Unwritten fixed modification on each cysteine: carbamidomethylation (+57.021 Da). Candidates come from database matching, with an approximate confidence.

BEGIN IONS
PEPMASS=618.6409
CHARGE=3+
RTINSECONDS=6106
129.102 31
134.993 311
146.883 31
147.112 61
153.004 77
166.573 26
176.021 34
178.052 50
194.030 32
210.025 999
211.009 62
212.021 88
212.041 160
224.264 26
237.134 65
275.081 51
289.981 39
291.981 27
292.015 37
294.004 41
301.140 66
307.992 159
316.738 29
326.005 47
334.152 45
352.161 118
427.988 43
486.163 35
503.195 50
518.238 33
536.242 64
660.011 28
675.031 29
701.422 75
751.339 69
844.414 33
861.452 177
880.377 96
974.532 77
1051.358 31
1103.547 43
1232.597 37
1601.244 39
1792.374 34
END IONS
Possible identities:
- HVDPSTNELCNLDLVK, probability 99%
Chemical formula: C78H128N22O28S; Theoretical neutral mass: 1852.8989 Da; Share of listed intensity explained: 27%; Cleavages seen: 8 of 15; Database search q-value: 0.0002; Stretches of unproven order: H1-V2, P4-S5, T6-N7, N11-V15
What each peak is: 129.102 [y1-H2O]; 147.112 [y1]; 237.134 [b2]; 334.152 [b3-H2O]; 352.161 [b3]; 503.195 [CNLD internal]; 518.238 [b5-H2O]; 536.242 [b5]; 701.422 [y6]; 751.339 [b7]; 844.414 [y7-NH3]; 861.452 [y7]; 880.377 [b8]; 974.532 [y8]

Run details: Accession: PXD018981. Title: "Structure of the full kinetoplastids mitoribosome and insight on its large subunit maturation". Species in the dataset: Leishmania tarentolae and Trypanosoma cruzi cruzi. The peptides result from digestion with trypsin. Acquisition was done on Q Exactive.